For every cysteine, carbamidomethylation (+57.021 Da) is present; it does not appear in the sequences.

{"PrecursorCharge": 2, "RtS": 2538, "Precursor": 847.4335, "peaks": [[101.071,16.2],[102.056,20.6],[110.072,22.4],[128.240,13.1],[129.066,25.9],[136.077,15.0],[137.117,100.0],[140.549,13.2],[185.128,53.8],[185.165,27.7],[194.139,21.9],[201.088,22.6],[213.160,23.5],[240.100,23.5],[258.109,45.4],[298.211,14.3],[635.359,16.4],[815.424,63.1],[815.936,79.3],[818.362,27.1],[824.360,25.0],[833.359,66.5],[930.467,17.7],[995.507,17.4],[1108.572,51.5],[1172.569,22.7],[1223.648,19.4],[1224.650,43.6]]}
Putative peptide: AGEAGK(+8.01)LEEVM(+15.99)QELR(+10.01) (very high, 99%)
Mods: a heavy SILAC label on K6, oxidation on M11 and a heavy SILAC label on R15
Observed mass: 1692.852 Da
Fragment assignments: 185.13 -> y1, 298.21 -> y2, 930.47 -> y7, 1172.57 -> y9, 129.07 -> b2, 258.11 -> b3, 635.36 -> b7, 995.51 -> y8-CH4SO, 240.10 -> b3-H2O, 101.07 -> a2, 102.06 -> immonium E

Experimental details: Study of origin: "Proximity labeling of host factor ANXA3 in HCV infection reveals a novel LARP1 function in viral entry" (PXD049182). Recorded for this sample: organism: Homo sapiens; hepatitis C virus; strain: Huh7.5; material: cell lysate streptavidin pull-down; extract: biotinylated proteins, streptavidin enrichment, in-gel trypsin digest. The digest was prepared with trypsin. Spectra were recorded on Q Exactive using HCD fragmentation.